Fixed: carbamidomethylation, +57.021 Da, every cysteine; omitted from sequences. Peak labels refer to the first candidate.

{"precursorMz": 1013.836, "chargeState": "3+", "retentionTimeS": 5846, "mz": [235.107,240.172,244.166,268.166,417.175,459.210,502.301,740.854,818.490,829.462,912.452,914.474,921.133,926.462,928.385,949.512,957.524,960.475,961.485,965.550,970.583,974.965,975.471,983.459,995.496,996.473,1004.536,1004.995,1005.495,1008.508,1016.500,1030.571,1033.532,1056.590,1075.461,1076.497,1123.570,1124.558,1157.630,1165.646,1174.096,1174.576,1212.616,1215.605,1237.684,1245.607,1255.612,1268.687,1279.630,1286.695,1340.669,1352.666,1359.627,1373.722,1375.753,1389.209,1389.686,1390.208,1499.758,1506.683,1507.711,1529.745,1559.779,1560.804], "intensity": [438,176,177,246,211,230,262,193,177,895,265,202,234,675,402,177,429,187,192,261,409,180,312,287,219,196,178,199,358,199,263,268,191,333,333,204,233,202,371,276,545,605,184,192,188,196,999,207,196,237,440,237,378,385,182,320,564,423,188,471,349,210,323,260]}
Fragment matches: no ion series assigned
Best hit: none found
Observed mass: 3038.486 Da

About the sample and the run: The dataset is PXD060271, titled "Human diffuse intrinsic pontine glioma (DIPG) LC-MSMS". Taxonomy: Homo sapiens. Enzyme: trypsin. The measurements used Q Exactive HF as the mass spectrometer and HCD for fragmentation.